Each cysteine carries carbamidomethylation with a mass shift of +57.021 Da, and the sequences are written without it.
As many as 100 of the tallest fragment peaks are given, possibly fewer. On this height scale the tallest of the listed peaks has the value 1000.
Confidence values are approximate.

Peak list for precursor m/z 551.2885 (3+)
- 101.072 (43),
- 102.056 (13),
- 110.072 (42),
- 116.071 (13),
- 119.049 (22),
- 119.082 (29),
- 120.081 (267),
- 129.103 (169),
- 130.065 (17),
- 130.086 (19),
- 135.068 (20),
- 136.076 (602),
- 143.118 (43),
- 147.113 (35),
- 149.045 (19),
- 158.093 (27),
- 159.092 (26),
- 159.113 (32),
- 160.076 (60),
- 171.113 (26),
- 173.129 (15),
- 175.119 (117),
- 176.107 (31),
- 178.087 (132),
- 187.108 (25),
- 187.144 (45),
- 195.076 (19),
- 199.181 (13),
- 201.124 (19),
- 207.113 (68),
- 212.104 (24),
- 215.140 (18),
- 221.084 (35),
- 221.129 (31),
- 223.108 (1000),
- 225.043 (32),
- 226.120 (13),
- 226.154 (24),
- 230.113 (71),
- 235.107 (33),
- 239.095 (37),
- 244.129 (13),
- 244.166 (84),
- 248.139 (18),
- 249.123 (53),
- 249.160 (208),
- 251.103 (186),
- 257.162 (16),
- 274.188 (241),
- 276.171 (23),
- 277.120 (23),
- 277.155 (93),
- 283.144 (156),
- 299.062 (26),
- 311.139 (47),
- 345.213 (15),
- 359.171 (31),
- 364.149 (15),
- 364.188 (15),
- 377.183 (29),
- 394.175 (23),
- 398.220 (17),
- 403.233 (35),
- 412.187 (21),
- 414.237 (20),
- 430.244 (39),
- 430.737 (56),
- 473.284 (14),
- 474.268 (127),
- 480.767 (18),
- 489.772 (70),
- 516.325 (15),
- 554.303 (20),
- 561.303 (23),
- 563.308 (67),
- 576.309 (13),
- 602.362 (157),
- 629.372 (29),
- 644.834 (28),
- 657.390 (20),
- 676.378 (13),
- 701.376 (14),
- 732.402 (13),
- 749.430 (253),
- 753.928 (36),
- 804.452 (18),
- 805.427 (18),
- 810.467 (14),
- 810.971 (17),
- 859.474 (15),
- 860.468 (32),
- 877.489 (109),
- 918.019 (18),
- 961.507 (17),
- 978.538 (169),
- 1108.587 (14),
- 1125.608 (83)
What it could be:
1) SYLYFTQFKAEVR 99%
PTMs: none
Chemical formula: C79H114N18O21
Precursor error: +1.9 ppm
Intensity explained: 74%
Bonds covered: 11 of 12
Taxon: Homo sapiens
Interpreted peaks:
- 175.119: y1
- 274.188: y2
- 403.233: y3
- 474.268: y4
- 602.362: y5
- 749.430: y6
- 877.489: y7
- 978.538: y8
- 489.772: y8(2+)
- 1125.608: y9
- 563.308: y9(2+)
- 644.834: y10(2+)
- 701.376: y11(2+)
- 251.103: b2
- 364.188: b3
- 158.093: y1-17
- 257.162: y2-17
- 732.402: y6-17
- 859.474: y7-18
- 860.468: y7-17
- 430.244: y7-18(2+)
- 430.737: y7-17(2+)
- 961.507: y8-17
- 480.767: y8-18(2+)
- 1108.587: y9-17
- 554.303: y9-18(2+)
- 223.108: a2
- 212.104: internal TQ-18
- 221.129: internal FT-28
- 230.113: internal TQ
- 249.123: internal FT
- 249.160: internal YL-28
- 276.171: internal FK
- 277.155: internal YL
- 283.144: internal YF-28
- 311.139: internal YF
- 359.171: internal FTQ-18
- 377.183: internal FTQ
- 394.175: internal YFT-18
- 412.187: internal YFT
- 101.072: immonium Q
- 102.056: immonium E
- 120.081: immonium F
- 136.076: immonium Y

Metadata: The sample derives from Homo sapiens. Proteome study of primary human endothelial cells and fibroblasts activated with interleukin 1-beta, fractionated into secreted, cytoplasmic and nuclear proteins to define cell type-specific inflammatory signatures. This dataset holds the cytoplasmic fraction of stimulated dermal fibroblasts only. Recorded for this sample: material: primary fibroblasts; treatment: interleukin 1-beta; extract: cytoplasmic fraction; method: Q Exactive, data-dependent, label-free. Proteins were cut into peptides with trypsin. The technique used to fragment the peptides was HCD.